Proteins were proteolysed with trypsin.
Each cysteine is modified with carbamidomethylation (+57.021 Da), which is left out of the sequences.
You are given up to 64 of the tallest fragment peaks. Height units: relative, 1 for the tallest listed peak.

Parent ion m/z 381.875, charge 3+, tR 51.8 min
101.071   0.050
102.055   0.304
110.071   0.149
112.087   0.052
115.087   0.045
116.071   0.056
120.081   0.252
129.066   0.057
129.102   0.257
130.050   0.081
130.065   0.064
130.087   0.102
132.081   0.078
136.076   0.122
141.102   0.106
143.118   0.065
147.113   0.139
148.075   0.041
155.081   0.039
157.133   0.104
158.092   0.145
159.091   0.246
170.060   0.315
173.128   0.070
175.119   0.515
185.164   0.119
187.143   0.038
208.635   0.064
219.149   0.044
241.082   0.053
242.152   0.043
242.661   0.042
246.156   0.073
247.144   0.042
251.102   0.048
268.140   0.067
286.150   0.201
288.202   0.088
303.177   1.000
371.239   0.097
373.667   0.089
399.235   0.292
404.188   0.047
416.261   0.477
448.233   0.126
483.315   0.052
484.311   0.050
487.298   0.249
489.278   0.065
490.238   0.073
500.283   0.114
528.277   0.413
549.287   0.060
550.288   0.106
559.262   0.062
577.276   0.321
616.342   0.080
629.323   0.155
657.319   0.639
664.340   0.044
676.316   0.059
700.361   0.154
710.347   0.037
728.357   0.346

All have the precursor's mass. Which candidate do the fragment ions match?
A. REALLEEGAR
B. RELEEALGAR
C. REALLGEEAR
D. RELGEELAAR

Answer: B

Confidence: firm, 99%
Peaks accounted for: 101.071 is GA-28 internal, 102.055 is immonium E, 112.087 is immonium R-17, 129.066 is GA internal, 158.092 is y(1)-17, 175.119 is y(1), 208.635 is y(4)^2, 246.156 is y(2), 268.140 is b(2)-18, 286.150 is b(2), 303.177 is y(3), 371.239 is a(3), 399.235 is b(3), 416.261 is y(4), 487.298 is y(5), 500.283 is a(4), 528.277 is b(4), 616.342 is y(6), 629.323 is a(5), 657.319 is b(5), 700.361 is a(6), 710.347 is b(6)-18, 728.357 is b(6)